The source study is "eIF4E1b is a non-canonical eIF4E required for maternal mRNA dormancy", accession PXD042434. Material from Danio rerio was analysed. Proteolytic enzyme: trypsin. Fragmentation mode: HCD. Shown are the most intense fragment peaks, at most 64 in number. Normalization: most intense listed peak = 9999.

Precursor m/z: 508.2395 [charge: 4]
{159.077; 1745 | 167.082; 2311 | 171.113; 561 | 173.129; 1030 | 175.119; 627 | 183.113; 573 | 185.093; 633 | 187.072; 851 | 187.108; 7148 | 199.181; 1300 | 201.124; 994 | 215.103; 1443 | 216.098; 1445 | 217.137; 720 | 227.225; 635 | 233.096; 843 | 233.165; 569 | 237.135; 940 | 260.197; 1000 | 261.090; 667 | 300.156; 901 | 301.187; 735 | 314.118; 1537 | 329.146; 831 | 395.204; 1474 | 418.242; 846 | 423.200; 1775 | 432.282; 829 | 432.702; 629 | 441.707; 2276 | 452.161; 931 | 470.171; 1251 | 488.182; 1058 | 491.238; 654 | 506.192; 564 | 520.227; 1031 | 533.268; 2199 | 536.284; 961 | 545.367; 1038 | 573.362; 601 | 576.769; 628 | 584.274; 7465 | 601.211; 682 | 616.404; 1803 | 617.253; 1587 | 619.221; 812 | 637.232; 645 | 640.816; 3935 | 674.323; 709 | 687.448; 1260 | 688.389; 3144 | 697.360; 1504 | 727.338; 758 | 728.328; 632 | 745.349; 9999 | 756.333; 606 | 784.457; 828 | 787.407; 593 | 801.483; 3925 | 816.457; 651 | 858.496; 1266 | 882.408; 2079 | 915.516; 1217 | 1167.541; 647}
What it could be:
* EMASSMLIGEVHPDDRDK 99%
PTMs: none
Calculated mass: 2028.9245 Da
Mass error: +2.2 ppm
Backbone bonds with an ion: 10 of 17
Taxon: Danio rerio
Residues whose order the peaks leave open: E1-M2, A3-S5, G9-E10, P13-D14, R16-K18
Annotated peaks: 418.242 y_3, 533.268 y_4, 745.349 y_6, 882.408 y_7, 441.707 y_7++, 491.238 y_8++, 1167.541 y_10, 584.274 y_10++, 640.816 y_11++, 697.360 y_12++, 261.090 b_2, 506.192 b_5, 637.232 b_6, 727.338 y_6-H2O, 728.328 y_6-NH3, 432.702 y_7-H2O++, 314.118 b_3-H2O, 488.182 b_5-H2O, 619.221 b_6-H2O, 233.096 a_2, 159.077 int. AS, 171.113 int. IG, 187.072 int. GE, 237.135 int. VH, 300.156 int. IGE, 423.200 int. GEVH